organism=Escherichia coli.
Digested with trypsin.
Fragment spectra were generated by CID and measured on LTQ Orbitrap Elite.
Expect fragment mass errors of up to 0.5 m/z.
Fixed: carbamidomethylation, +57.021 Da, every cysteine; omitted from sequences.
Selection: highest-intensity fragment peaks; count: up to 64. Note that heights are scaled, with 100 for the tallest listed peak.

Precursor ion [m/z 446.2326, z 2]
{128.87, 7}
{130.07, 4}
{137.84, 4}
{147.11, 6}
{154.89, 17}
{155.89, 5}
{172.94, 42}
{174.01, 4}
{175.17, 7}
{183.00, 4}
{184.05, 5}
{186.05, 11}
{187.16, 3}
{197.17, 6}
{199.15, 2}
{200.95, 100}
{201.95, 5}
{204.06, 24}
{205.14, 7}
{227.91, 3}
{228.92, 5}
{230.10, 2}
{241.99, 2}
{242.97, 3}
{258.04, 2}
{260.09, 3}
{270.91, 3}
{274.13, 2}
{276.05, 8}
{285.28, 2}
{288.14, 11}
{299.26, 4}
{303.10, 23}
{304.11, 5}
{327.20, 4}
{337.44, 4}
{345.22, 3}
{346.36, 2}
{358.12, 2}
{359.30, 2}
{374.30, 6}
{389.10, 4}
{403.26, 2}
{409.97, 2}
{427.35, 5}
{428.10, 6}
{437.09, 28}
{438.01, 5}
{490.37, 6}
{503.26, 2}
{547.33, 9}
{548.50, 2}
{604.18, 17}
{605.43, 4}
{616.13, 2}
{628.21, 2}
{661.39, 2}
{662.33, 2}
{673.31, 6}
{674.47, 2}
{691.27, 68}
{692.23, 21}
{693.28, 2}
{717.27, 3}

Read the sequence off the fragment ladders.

The precursor ion at m/z 446.2326 carries charge 2+, so its neutral mass is 890.451 Da.

y series, C-terminal end first, starting from the mass of water plus a proton (19.018):
y1 175.17: +156.15 = R
y2 276.05: +100.88 = T
y3 389.10: +113.05 = L/I
y4 490.37: +101.27 = T
y5 547.33: +56.96 = G
y6 604.18: +56.85 = G
y7 691.27: +87.09 = S
What is left from the last y ion to MH+: 200.19 = a gap that could be A + E, or L/I + S, or T + V

b ladder, starting at 1.007 for a proton, read from the N-terminus:
b2 200.95: +199.94 = a gap that could be A + E, or L/I + S, or T + V
b3 288.14: +87.19 = S
b4 345.22: +57.08 = G
b 616.13: +270.91 = a gap that could be D + R
b 717.27: +101.14 = T
Subtract the last b ion from the whole peptide (MH+, less water): 156.18 = R

These steps get as far as [199.94 Da]SGGTLTR, leaving the gaps open. Mass does not tell L from I, so L stands for either.

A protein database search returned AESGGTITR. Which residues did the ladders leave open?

199.94 = AE (calculated 200.080)
Whole peptide: calculated 890.446 Da, measured 890.451.

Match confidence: 0.99
Peak assignments:
200.95,b2
691.27,y7
172.94,a2
437.09,p-18^2
303.10,y6^2
692.23,y7 M+1
604.18,y6
288.14,b3
547.33,y5
276.05,y2
175.17,y1
673.31,y7-18
490.37,y4
389.10,y3
183.00,b2-18
260.09,a3
717.27,b8
345.22,b4
548.50,y5 M+1
616.13,b7
674.47,y7-18 M+1